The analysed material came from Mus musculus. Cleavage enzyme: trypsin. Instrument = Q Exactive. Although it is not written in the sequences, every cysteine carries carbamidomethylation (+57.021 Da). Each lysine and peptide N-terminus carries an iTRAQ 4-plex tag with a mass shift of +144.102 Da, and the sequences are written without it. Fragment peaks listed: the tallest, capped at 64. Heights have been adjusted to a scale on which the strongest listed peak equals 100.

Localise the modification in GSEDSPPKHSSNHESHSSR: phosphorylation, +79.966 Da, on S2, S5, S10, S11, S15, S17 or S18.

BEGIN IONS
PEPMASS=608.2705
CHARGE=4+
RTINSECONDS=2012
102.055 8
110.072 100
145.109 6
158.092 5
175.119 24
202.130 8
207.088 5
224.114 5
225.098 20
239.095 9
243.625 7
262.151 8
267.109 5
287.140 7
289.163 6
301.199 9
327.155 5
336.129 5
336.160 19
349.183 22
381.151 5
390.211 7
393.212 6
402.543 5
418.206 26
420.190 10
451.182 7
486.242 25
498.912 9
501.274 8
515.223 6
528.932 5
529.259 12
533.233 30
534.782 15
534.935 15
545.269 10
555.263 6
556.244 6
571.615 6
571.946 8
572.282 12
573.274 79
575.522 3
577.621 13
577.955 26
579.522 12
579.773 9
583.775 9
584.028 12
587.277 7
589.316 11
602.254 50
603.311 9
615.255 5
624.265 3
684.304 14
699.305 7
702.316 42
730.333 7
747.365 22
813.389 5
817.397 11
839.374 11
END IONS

With the modification on S5 there is a fit to b(2) at 289.163, b(3) at 418.206 and b(4) at 533.233; with it on S2 there is not. The modification must be on S5, not on S10, to fit y(13) 3+ at 545.269, y(14) 3+ at 577.621 and y(13) 2+ at 817.397. When tested against y(13) 3+ at 545.269, y(14) 3+ at 577.621 and y(13) 2+ at 817.397, the placement at S5 holds and the placement at S11 does not. The modification is assigned to S5: GSEDS(ph)PPKHSSNHESHSSR.

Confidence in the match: 99%
Fragment matches:
- immonium H, 110.072
- y(5), 573.274
- b(5)-H3PO4, 602.254
- y(6), 702.316
- b(4), 533.233
- b(3), 418.206
- y(14) 3+ isotope, 577.955
- y(4), 486.242
- y(1), 175.119
- b(12)-H3PO4 2+, 747.365
- y(3), 349.183
- int(HS), 225.098
- b(8)-H3PO4 2+, 534.782
- y(6)-H2O, 684.304
- y(14) 3+, 577.621
- y(7), 839.374
- y(13) 2+, 817.397
- y(7) 2+, 420.190
- y(13) 3+, 545.269
- b(9)-H3PO4 2+, 603.311
- b(8) 2+, 583.775
- immonium E, 102.055
- b(1), 202.130
- y(2), 262.151
- a(3), 390.211
- b(11)-H2O 2+, 730.333
- y(4) 2+, 243.625
- y(5) 2+, 287.140
- b(6)-H3PO4, 699.305
- intact tag, 145.109
- b(2), 289.163
- b(4)-H2O, 515.223
- y(5)-NH3, 556.244
- y(5)-H2O, 555.263
- y(1)-NH3, 158.092
- int(HE), 267.109
- int(NHE), 381.151
- int(HS-H2O), 207.088
- y(11)-NH3 2+, 624.265